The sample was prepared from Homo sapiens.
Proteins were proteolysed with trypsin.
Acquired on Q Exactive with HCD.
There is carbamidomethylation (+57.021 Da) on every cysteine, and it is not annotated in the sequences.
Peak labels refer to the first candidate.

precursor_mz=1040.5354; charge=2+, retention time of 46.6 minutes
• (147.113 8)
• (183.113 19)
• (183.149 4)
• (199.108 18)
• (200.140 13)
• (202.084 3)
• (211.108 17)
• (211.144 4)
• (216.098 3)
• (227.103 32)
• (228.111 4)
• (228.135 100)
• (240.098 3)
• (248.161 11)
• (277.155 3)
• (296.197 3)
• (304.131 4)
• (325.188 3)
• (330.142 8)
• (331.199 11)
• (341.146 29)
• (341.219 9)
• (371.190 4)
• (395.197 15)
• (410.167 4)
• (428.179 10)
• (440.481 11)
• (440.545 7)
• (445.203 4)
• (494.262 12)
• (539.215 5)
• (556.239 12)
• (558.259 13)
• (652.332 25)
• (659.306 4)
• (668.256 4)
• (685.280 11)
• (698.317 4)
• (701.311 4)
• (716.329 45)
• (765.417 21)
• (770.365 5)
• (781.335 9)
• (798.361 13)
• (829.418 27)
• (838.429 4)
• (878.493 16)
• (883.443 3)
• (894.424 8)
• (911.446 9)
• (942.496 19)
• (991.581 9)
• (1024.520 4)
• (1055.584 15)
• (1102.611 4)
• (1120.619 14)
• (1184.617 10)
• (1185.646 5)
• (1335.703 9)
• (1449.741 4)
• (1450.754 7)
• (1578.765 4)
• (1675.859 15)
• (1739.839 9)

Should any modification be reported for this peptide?
The answer is yes: oxidation on M16.

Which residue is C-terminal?
K = lysine.

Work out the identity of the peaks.
147.113 y1, 248.161 y2, 395.197 y3, 558.259 y4, 659.306 y5, 716.329 y6, 829.418 y7, 942.496 y8, 1055.584 y9, 1184.617 y10, 1739.839 y15, 228.135 b2, 341.219 b3, 331.199 y3-CH4SO, 494.262 y4-CH4SO, 652.332 y6-CH4SO, 698.317 y6-H2O, 765.417 y7-CH4SO, 878.493 y8-CH4SO, 991.581 y9-CH4SO, 1120.619 y10-CH4SO, 1675.859 y15-CH4SO, 211.108 b2-NH3, 200.140 a2, 183.149 internal LP-CO, 199.108 internal PE-CO, 202.084 internal NS, 211.144 internal LP, 216.098 internal SQ, 227.103 internal PE, 325.188 internal NLP, 330.142 internal NSQ, 341.146 internal PEN, 371.190 internal QEL, 428.179 internal PENS, 556.239 internal PENSQ, 685.280 internal PENSQE

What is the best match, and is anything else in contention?
INLPENSQELLLGTYM[+15.9949]TK
Match confidence: confident